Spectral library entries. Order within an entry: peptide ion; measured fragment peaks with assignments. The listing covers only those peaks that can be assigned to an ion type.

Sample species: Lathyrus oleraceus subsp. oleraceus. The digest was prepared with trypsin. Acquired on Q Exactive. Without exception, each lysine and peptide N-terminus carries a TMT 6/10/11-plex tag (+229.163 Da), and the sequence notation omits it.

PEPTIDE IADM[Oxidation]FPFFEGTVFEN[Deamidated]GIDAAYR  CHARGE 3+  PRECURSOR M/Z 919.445
120.081 / 735 = Imm-F | 136.076 / 95 = Imm-Y |
158.092 / 55 = y1-NH3 | 175.119 / 222 = y1 |
187.071 / 37 = int(AD) | 217.133 / 340 = int(FP-CO) |
230.170 / 153 = intact tag | 245.128 / 197 = int(FP) |
249.124 / 136 = int(FE-CO) | 258.108 / 41 = int(DAA) |
277.118 / 190 = int(FE) | 286.140 / 41 = int(N[Deamidated]GI) |
315.259 / 79 = a1 | 321.155 / 129 = y2-NH3 |
334.139 / 56 = int(FEG) | 338.182 / 68 = y2 |
343.254 / 138 = b1 | 357.177 / 30 = int(GIDA) |
392.195 / 99 = y3-NH3 | 409.219 / 62 = y3 |
414.291 / 94 = b2 | 480.256 / 663 = y4 |
521.239 / 37 = int(PFFE) | 529.318 / 647 = b3 |
578.258 / 30 = y5-NH3 | 595.284 / 95 = y5 |
612.355 / 234 = b4-CH4SO | 676.353 / 755 = b4 |
708.368 / 45 = y6 | 748.364 / 35 = y7-NH3 |
759.423 / 279 = b5-CH4SO | 765.388 / 590 = y7 |
795.427 / 245 = a5 | 805.414 / 34 = b5-H2O |
823.422 / 999 = b5 | 856.477 / 35 = b6-CH4SO |
863.390 / 66 = y8-NH3 | 880.415 / 253 = y8 |
991.450 / 30 = y9-H2O | 1003.544 / 103 = b7-CH4SO |
1009.459 / 143 = y9 | 1039.550 / 99 = a7 |
1067.543 / 275 = b7 | 1156.528 / 195 = y10 |
1255.593 / 42 = y11
Confidence in the match: 99%